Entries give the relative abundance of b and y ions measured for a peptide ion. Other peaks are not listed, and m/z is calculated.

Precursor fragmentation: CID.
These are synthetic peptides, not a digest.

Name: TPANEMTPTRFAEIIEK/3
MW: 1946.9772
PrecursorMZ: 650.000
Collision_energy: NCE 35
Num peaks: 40
199.108 2 b2
270.145 4 b3
276.155 3 y2
316.187 1 y5++
384.188 3 b4
389.239 3 y3
425.239 1 y7++
502.324 8 y4
503.290 4 y8++
513.230 5 b5
550.264 4 b10++
553.814 5 y9++
602.340 18 y10++
631.366 66 y5
644.271 1 b6
652.864 4 y11++
659.316 3 b12++
702.403 7 y6
718.384 26 y12++
723.838 14 b13++
745.319 7 b7
780.380 11 b14++
782.906 42 y13++
836.922 9 b15++
839.927 69 y14++
842.371 3 b8
849.472 3 y7
875.446 100 y15++
901.443 9 b16++
923.972 15 y16++
943.419 1 b9
1005.573 1 y8
1099.520 1 b10
1106.620 1 y9
1203.673 1 y10
1246.589 1 b11
1304.721 1 y11
1317.626 1 b12
1446.668 1 b13
1559.752 1 b14

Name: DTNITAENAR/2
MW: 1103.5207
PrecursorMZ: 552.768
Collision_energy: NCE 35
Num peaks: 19
175.119 2 y1
217.082 3 b2
246.156 2 y2
331.125 21 b3
331.167 21 y6++
360.199 6 y3
387.709 1 y7++
444.209 54 b4
489.242 15 y4
495.254 1 y9++
545.257 7 b5
560.279 20 y5
616.294 5 b6
661.326 100 y6
745.336 3 b7
774.410 7 y7
859.379 1 b8
888.453 6 y8
930.416 2 b9

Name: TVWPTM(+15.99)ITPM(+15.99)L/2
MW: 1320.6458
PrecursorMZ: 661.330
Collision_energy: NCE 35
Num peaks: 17
201.123 6 b2
279.137 10 y2
376.190 100 y3
387.203 22 b3
477.238 66 y4
484.255 5 b4
585.303 5 b5
590.322 9 y5
732.339 12 b6
737.357 9 y6
838.405 3 y7
845.423 66 b7
935.458 49 y8
946.470 90 b8
1043.523 1 b9
1121.537 4 y9
1190.558 1 b10